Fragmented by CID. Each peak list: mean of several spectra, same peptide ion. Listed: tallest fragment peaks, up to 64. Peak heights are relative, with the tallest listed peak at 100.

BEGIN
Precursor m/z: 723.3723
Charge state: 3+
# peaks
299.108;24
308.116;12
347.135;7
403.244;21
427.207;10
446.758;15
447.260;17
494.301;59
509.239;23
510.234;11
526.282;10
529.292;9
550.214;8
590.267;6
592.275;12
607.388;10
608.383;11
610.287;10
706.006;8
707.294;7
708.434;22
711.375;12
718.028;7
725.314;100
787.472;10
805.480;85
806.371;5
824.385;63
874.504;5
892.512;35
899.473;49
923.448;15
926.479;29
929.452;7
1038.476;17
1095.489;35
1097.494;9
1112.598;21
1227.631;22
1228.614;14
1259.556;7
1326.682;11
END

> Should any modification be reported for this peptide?
Yes, specifically oxidation on W1.

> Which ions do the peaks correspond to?
y4 at 494.301, y5 at 607.388, y6 at 708.434, y7 at 805.480, y7++ at 403.244, y8 at 892.512, y8++ at 446.758, y10 at 1112.598, y11 at 1227.631, y12 at 1326.682, y17++ at 926.479, y7-H2O at 787.472, y8-H2O at 874.504, b2-H2O at 299.108, b4-H2O at 509.239, b4-NH3 at 510.234, b5-H2O at 610.287, b6-H2O at 725.314, b7-H2O at 824.385, b8-H2O at 923.448, b9-H2O at 1038.476, b10-H2O at 1095.489, b11-NH3 at 1259.556, internal GYS at 308.116, internal PLTD at 427.207, internal PLTDV at 526.282, y8++ iso1 at 447.260, y11 iso1 at 1228.614

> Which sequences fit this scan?
* W[+15.9949]NPLTDVVDGYSPTLPHLK [0.99]